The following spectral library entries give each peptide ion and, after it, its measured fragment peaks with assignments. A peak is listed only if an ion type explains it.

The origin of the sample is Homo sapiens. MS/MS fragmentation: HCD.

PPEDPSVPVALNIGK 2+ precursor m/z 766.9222
129.103 26 y1-18
130.086 15 y1-17
147.113 23 y1
157.097 6 int PS-28
167.082 5 int PS-18
169.134 6 int VP-28
185.092 6 int PS
185.129 5 int AL
186.124 11 y2-18
187.108 5 y2-17
195.113 7 b2
197.129 8 int VP
199.108 8 int PE-28
200.140 6 int LN-28
204.134 57 y2
213.087 4 int DP
227.103 11 int PE
228.134 14 int LN
268.166 13 int PVA
299.173 8 int ALN
317.218 25 y3
324.155 11 b3
342.129 35 int PED
381.251 4 int PVAL
414.236 9 y4-17
431.261 23 y4
439.183 100 b4
544.346 9 y5
608.376 8 int PVALNI
615.384 11 y6
623.264 4 b6
625.280 6 int PEDPSV
694.341 13 a7
704.320 9 b7-18
722.336 52 b7
794.477 5 y8-17
811.504 46 y8
918.459 18 b9
989.495 34 b10
1094.660 41 y11
1209.677 5 y12
1216.621 16 b12
ID confidence: firm, 99%